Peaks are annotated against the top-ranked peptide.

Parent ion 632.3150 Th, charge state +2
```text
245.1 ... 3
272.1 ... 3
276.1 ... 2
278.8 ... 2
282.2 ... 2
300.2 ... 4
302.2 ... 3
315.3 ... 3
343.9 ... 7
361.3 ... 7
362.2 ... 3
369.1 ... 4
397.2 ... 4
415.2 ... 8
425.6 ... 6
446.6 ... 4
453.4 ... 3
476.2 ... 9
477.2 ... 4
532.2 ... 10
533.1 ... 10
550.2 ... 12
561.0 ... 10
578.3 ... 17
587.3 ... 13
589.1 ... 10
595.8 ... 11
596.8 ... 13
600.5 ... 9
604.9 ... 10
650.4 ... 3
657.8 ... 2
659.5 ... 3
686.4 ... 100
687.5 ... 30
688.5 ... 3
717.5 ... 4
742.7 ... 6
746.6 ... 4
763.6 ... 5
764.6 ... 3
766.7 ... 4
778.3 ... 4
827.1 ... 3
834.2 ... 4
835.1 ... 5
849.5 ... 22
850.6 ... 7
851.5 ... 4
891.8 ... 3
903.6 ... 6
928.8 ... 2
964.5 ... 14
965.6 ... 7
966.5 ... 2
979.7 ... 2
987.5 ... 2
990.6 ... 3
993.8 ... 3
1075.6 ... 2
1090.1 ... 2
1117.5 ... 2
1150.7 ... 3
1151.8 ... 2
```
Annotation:
| m/z | ion |
|---|---|
| 272.1 | a3 |
| 282.2 | b3-H2O |
| 300.2 | b3 |
| 343.9 | y6++ |
| 361.3 | y3 |
| 397.2 | b4-H2O |
| 415.2 | b4 |
| 476.2 | y4 |
| 477.2 | y4 13C |
| 550.2 | a5 |
| 578.3 | b5 |
| 686.4 | y6 |
| 687.5 | y6 13C |
| 849.5 | y7 |
| 850.6 | y7 13C |
| 964.5 | y8 |
| 965.6 | y8 13C |
| 990.6 | b9 |
| 1075.6 | y9-H2O |
| 1150.7 | y10 |
| 1151.8 | y10 13C |
Ranked matches:
1. LGEDYPLDSVR, 99%
Mods: none | Monoisotopic mass: 1262.6143 Da | Precursor error: +0.9 ppm | Intensity explained: 56% | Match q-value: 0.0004 | Observed mass: 1262.615 Da

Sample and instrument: The sample derives from Populus tremula x Populus alba. Conditions of this sample: strain: INRA 717-1B4; material: leaf; extract: chitin bead affinity pull-down, SDS-PAGE gel slice in-gel tryptic digest. The sample was digested using trypsin. Acquisition was done on LTQ Orbitrap Velos. Fragment masses are of low resolution, good to about 0.5 m/z.